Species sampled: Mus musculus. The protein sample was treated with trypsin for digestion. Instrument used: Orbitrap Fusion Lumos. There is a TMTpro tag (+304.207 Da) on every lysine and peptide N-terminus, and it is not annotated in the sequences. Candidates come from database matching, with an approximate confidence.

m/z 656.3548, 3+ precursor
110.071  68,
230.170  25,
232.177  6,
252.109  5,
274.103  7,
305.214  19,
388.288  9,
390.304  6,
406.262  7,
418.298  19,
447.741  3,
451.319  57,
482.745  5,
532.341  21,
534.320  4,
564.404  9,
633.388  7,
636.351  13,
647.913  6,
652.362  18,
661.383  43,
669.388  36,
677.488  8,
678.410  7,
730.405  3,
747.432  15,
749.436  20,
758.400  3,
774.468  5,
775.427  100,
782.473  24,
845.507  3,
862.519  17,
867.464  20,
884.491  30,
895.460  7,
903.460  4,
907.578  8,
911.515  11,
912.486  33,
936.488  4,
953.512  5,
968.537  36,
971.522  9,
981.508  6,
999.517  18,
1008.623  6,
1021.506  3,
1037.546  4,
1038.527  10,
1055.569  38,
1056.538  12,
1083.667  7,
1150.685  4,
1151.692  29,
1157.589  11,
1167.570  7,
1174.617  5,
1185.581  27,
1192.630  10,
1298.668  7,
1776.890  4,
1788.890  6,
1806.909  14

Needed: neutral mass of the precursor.
1966.043 Da, obtained as 3 × (m/z − 1.00728).

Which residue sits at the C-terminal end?
Lysine, written K.

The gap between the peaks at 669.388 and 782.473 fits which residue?
The gap comes to 113.085. The residue that fits is leucine or isoleucine (L/I), residue mass 113.084.

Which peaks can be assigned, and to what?
y(1)+ 451.32, y(2)+ 669.39, y(3)+ 782.47, y(4)+ 911.52, y(5)+ 968.54, y(6)+ 1055.57, y(7)+ 1192.63, b(1)+ 418.30, b(2)+ 532.34, b(3)+ 661.38, b(4)+ 775.43, b(5)+ 912.49, b(6)+ 999.52, b(7)+ 1056.54, b(8)+ 1185.58, b(9)+ 1298.67, y(2)-NH3+ 652.36, y(7)-H2O+ 1174.62, b(4)-NH3+ 758.40, b(5)-NH3+ 895.46, b(5)-H2O++ 447.74, b(6)-H2O+ 981.51, b(7)-H2O+ 1038.53, b(8)-H2O+ 1167.57, a(1)+ 390.30, a(3)+ 633.39, a(4)+ 747.43, a(5)+ 884.49, a(6)+ 971.52, a(8)+ 1157.59, int(NH) 252.11, int(SGE) 274.10, Imm-H 110.07, cleaved tag 305.21

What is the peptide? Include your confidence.
LNENHSGELW[Dioxidation]K [high]

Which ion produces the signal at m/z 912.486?
The identity of the m/z 912.486 peak is b(5)+: the first 5 residues (LNENH), charge 1+.

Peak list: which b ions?
b1, b2, b3, b4, b5, b6, b7, b8 and b9.